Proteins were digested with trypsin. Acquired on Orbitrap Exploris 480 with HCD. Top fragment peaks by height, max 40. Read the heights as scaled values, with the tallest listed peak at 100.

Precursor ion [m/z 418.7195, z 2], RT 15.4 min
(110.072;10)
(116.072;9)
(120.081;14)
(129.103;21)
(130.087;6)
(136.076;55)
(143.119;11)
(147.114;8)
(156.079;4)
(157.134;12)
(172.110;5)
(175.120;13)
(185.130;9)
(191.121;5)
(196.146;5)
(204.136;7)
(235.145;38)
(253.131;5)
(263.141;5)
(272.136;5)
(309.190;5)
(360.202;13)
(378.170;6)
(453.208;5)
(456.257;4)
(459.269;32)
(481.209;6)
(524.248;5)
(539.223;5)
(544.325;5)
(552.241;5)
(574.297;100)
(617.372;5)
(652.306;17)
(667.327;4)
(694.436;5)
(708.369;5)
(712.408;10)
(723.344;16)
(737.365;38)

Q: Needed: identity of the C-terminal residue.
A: The residue is arginine (R).

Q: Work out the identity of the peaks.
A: y1 +R 175.12; y3 +AN 360.20; y4 +V 459.27; y5 +D 574.30; y6 +Y 737.37; b2 +VY 263.14; b3 +D 378.17; y2-17 272.14; a2 235.15; immonium Y 136.08

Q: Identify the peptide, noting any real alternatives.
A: VYDVANR (confidence 98%)

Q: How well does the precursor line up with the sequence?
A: The theoretical m/z is 418.7167, which gives an error of +6.7 ppm.